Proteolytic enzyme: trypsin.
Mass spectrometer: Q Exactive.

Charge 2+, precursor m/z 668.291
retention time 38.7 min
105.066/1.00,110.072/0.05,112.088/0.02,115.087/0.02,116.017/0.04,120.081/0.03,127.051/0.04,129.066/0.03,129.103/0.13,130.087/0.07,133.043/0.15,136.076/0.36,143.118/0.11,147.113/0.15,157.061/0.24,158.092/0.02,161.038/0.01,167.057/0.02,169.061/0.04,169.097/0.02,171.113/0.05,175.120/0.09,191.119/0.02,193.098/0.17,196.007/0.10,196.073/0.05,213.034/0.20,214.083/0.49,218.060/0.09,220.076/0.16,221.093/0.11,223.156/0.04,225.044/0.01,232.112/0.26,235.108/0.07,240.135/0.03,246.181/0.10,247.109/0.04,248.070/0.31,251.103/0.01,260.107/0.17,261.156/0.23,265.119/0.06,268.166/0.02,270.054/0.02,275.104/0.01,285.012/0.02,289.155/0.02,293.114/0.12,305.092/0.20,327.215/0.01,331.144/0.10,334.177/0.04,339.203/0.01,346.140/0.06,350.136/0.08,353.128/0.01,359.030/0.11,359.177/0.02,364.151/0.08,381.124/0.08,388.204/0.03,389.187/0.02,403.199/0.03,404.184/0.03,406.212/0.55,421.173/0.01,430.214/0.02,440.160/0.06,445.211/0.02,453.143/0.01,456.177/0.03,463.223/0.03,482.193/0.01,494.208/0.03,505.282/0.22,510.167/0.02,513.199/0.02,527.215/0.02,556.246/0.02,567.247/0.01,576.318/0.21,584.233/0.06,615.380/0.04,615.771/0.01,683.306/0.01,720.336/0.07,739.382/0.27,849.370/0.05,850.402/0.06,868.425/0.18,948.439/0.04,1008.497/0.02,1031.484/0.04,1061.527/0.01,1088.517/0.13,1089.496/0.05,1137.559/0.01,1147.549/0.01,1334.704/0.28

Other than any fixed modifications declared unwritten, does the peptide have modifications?
Yes, this peptide has carbamidomethylation on C2 and carbamidomethylation on C9.

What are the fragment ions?
mz,ion
147.113,y1 +K
246.181,y2 +V
406.212,y3 +C[Carbamidomethyl]
505.282,y4 +V
576.318,y5 +A
739.382,y6 +Y
868.425,y7 +E
1031.484,y8 +Y
1088.517,y9 +G
248.070,b2 +SC[Carbamidomethyl]
305.092,b3 +G
129.103,y1-H2O
130.087,y1-NH3
388.204,y3-H2O
389.187,y3-NH3
615.771,y10-H2O++
220.076,a2
331.144,internal-AVC[Carbamidomethyl]
334.177,internal-YAV
346.140,internal-EYA-H2O
350.136,internal-GYE
359.177,internal-VC[Carbamidomethyl]V
364.151,internal-EYA
381.124,internal-C[Carbamidomethyl]GY
430.214,internal-AVC[Carbamidomethyl]V
456.177,internal-YEY
463.223,internal-EYAV
494.208,internal-YAVC[Carbamidomethyl]
510.167,internal-C[Carbamidomethyl]GYE
513.199,internal-GYEY
527.215,internal-YEYA
133.043,imm(C(cam))
136.076,imm(Y)

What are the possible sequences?
SC[Carbamidomethyl]GYEYAVC[Carbamidomethyl]VK
Match confidence: very high
Alternative assignments: none in contention
Apparently also in the isolation window: GIRYDDEVIVR [z=2] - b2 171.113, y1 175.120, b3 327.215, y5 615.380, b6 720.336, b7 849.370, b8 948.439, y8 1008.497, b9 1061.527